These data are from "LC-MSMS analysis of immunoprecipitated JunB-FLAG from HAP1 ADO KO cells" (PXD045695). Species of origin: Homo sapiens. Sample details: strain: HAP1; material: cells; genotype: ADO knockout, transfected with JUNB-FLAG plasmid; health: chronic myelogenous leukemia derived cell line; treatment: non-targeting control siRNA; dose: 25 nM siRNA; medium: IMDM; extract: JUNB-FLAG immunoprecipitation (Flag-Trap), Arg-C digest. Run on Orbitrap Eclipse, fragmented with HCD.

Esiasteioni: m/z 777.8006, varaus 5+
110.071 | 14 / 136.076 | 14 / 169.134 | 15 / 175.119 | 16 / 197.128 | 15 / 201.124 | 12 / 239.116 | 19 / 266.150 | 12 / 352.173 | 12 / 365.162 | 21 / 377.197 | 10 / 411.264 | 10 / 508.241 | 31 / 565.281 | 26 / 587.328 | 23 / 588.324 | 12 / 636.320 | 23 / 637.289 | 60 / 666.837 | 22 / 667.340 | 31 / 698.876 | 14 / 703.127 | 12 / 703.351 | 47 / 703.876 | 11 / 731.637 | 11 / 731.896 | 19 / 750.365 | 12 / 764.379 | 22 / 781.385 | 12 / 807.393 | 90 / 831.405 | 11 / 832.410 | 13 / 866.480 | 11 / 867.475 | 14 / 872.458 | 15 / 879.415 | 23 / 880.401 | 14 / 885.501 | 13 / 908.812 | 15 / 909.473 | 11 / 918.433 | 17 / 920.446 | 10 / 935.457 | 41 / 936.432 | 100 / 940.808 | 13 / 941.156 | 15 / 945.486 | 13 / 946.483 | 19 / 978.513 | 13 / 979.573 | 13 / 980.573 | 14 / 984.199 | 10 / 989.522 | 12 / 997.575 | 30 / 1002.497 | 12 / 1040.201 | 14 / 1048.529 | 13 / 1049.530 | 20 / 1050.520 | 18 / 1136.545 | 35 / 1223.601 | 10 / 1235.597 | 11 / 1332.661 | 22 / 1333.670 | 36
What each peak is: {"110.071": "immonium H", "175.119": "y1", "239.116": "b2", "377.197": "y3", "508.241": "y4", "637.289": "y5", "731.896": "b14-H2O²⁺", "750.365": "y6", "781.385": "b8", "807.393": "y7", "908.812": "b24³⁺", "918.433": "y8-NH3", "935.457": "y8", "946.483": "b25³⁺", "984.199": "b26³⁺", "1048.529": "y9"}
Likeliest peptide: HTIASGVDC[Carbamidomethyl]GLLKQMKELEQEKEVLLQGLEMMAR
Certainty: fairly confident
Could also be: none
Modifications: carbamidomethylation on C9; Calculated mass: 3883.9668 Da; Intensity explained: 30%